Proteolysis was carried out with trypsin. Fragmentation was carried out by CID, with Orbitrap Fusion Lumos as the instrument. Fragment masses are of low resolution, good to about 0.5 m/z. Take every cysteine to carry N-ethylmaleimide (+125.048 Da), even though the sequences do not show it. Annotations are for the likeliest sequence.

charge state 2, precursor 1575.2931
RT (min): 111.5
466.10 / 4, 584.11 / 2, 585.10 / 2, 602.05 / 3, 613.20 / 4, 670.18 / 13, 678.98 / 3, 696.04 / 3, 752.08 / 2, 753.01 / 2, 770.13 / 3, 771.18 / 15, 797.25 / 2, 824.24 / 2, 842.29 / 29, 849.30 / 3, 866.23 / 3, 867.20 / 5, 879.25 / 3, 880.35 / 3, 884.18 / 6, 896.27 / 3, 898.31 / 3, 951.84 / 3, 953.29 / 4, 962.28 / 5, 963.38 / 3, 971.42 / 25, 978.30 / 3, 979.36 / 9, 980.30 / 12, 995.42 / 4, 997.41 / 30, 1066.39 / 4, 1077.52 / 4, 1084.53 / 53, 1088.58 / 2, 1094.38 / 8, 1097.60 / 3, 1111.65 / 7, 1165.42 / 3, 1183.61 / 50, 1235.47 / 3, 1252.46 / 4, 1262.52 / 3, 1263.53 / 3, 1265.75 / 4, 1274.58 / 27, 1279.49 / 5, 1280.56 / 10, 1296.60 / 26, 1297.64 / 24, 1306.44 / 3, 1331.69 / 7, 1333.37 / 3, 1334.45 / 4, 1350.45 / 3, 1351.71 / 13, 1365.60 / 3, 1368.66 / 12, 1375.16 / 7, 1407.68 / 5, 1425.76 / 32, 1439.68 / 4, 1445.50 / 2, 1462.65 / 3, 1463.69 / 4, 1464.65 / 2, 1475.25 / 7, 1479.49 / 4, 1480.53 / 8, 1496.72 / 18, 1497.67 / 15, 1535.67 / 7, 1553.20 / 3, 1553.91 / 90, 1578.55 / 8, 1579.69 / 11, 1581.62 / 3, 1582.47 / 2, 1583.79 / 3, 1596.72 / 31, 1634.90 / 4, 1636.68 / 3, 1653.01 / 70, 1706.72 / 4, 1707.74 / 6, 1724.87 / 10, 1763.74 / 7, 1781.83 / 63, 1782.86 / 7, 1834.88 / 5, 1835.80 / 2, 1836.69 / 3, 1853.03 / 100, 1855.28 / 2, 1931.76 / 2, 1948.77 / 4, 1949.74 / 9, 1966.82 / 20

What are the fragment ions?
y4 at 466.10 | y5 +F at 613.20 | y6 +G at 670.18 | y7 +T at 771.18 | y8 +A at 842.29 | y9 +E at 971.42 | y10 +L at 1084.53 | y11 +V at 1183.61 | y12 +I at 1296.60 | y13 +E at 1425.76 | y14 +A at 1496.72 | y15 +G at 1553.91 | y16 +V at 1653.01 | y17 +E at 1781.83 | y18 +A at 1853.03 | y24(2+) at 1274.58 | y25(2+) +N at 1331.69 | y26(2+) +S at 1375.16 | y27(2+) +E at 1439.68 | y28(2+) +A at 1475.25 | b10 at 997.41 | b11 +N at 1111.65 | b13 +WA at 1368.66 | b15 +EV at 1596.72 | b17 +GA at 1724.87 | b19 +EI at 1966.82 | y13-H2O at 1407.68 | y15-H2O at 1535.67 | y16-H2O at 1634.90 | y18-H2O at 1834.88 | b6-H2O at 584.11 | b6-NH3 at 585.10 | b9-H2O at 866.23 | b9-NH3 at 867.20 | b10-H2O at 979.36 | b10-NH3 at 980.30 | b11-NH3 at 1094.38 | b12-H2O at 1279.49 | b12-NH3 at 1280.56 | b13-NH3 at 1351.71 | b14-NH3 at 1480.53 | b15-NH3 at 1579.69 | b16-NH3 at 1636.68 | b17-H2O at 1706.72 | b17-NH3 at 1707.74 | b19-H2O at 1948.77 | b19-NH3 at 1949.74 | y17 isotope at 1782.86

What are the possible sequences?
VTAESNPANINWAEVGAEIVLEATGFFATK
P(correct): 0.99

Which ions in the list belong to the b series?
b10, b11, b13, b15, b17 and b19.

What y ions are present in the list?
y4, y5, y6, y7, y8, y9, y10, y11, y12, y13, y14, y15, y16, y17, y18, y24, y25, y26, y27 and y28.